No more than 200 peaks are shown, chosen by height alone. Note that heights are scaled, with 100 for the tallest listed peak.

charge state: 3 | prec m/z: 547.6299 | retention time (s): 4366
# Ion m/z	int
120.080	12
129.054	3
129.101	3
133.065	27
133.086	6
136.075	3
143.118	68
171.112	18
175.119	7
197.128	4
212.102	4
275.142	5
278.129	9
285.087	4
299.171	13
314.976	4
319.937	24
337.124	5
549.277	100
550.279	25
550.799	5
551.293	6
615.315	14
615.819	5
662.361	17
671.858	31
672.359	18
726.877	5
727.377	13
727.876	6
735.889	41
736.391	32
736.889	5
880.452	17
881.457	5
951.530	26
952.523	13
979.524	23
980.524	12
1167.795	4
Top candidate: GIQIEFLGVLPNYR, carrying a sodium ion in place of a proton (+21.982 Da) at an undetermined site
Probability correct: 90%
Protein: N-alpha-acetyltransferase NAT5 (NAT5, Q08689) | Protein positions: 90-103 | Observed mass: 1639.868 Da
Labelled peaks:
549.28 y4
143.12 a2
735.89 y12++
736.39 y12++ M+1
671.86 y11++
951.53 a9
550.28 y4 M+1
979.52 b9
672.36 y11++ M+1
171.11 b2
880.45 b8
662.36 y5
615.32 y10++
299.17 b3
727.38 y12-NH3++
980.52 b9 M+1
120.08 imm F
175.12 y1
727.88 y12-NH3++ M+1
615.82 y10++ M+1
881.46 b8 M+1
736.89 y12++ M+2
726.88 y12-H2O++
275.14 y4++
212.10 internal PN
136.08 imm Y

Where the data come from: Source organism: Saccharomyces cerevisiae. Conditions of this sample: strain: BY4741; material: cells; genotype: ARD1-protein A tagged; treatment: bait Ard1p (NatA); extract: IgG affinity purification of translating ribosomes (sel-TRAP). Peptides were produced with trypsin as the protease. Acquisition details: instrument Q Exactive, fragmentation HCD.